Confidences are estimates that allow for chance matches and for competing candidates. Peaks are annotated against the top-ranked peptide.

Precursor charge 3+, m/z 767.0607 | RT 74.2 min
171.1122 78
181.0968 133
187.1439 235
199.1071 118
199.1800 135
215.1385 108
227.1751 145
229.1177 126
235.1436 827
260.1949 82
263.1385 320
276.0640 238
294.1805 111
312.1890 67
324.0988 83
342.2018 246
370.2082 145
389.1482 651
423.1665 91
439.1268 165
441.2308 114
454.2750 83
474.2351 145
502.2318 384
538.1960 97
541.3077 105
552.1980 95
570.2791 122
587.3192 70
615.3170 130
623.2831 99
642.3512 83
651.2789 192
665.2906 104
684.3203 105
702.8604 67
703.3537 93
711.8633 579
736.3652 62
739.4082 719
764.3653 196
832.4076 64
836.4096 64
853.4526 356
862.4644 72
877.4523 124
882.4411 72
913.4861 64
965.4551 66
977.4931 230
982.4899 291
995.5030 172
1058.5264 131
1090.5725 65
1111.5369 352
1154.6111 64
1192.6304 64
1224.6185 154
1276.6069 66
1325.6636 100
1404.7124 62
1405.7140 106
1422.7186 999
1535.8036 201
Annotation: y2 (260.1949); y4 (454.2750); y5 (541.3077); y6 (642.3512); y7 (739.4082); y7++ (370.2082); y8 (853.4526); y9 (982.4899); y10 (1111.5369); y11 (1224.6185); y12 (1325.6636); y13 (1422.7186); y13++ (711.8633); y14 (1535.8036); b2 (263.1385); b3 (423.1665); b4 (538.1960); b5 (651.2789); b6 (764.3653); b7 (877.4523); y13-H2O (1404.7124); y13-H2O++ (702.8604); y13-NH3++ (703.3537); a2 (235.1436); a5 (623.2831); a6 (736.3652); internal PT-CO (171.1122); internal PT-H2O (181.0968); internal TL-CO (187.1439); internal PT (199.1071); internal LI-CO (199.1800); internal TL (215.1385); internal LI (227.1751); internal DL (229.1177); internal C[+57.0215]D (276.0640); internal LPT-H2O (294.1805); internal LPT (312.1890); internal YC[+57.0215] (324.0988); internal DLI (342.2018); internal C[+57.0215]DL (389.1482); internal YC[+57.0215]D (439.1268); internal PTLE (441.2308); internal C[+57.0215]DLI (502.2318); internal PTLEE (570.2791); internal PTLEEN (684.3203); y13-H2O isotope (1405.7140)
Top candidate: VYC[+57.0215]DLILPTLEENPTSGHLK, probability 0.99
Molecular formula: C102H163N25O33S; Monoisotopic mass: 2298.1566 Da; Intensity explained: 85%; Bonds covered: 16 of 19; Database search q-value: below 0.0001; Species: Nasonia vitripennis; Precursor neutral mass: 2298.160 Da

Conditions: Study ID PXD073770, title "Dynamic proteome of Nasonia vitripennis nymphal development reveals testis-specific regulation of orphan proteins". The sample was taken from Nasonia vitripennis. Enzyme: trypsin. Instrument | Q Exactive HF.